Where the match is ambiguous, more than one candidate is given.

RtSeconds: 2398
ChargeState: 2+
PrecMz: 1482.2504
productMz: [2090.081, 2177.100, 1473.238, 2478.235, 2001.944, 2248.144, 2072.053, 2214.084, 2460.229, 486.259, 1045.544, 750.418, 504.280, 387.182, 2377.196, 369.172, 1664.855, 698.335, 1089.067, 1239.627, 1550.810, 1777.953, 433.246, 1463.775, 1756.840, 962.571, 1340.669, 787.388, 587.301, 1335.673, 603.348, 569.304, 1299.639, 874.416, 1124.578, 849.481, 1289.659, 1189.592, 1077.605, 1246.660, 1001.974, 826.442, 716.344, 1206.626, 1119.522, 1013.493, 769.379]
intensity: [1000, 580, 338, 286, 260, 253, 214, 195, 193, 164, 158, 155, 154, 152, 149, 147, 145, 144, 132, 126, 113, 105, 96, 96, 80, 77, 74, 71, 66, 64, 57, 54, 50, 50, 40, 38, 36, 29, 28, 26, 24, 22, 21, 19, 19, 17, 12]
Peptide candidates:
#1 (+42.01)-ASSVVTEASPTNLNSKEEDLVFVAGATGK [likely, 80%]
What each peak is:
369.172  b4-H2O
387.182  b4
433.246  y5
486.259  b5
504.280  y6
569.304  b6-H2O
587.301  b6
603.348  y7
698.335  b7-H2O
716.344  b7
750.418  y8
769.379  b8-H2O
787.388  b8
849.481  y9
874.416  b9
962.571  y10
1045.544  y20²⁺
1077.605  y11
1089.067  y21²⁺
1124.578  y22²⁺
1189.592  y12-NH3
1206.626  y12
1239.627  y24²⁺
1299.639  b13
1335.673  y13
1463.775  y14
1473.238  parent-H2O²⁺
1550.810  y15
1664.855  y16
1777.953  y17
2001.944  b19
2072.053  y20-H2O
2090.081  y20
2177.100  y21
2214.084  b21
2248.144  y22
2377.196  y23
2460.229  b23
2478.235  y24

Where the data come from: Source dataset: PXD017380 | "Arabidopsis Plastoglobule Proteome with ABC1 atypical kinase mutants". The biological material was derived from Arabidopsis thaliana. Conditions of this sample: strain: Col-0; time: 2.5 weeks growth; medium: soil, 16 hour photoperiod. Protease for the digest: trypsin. Which instrument? Q Exactive.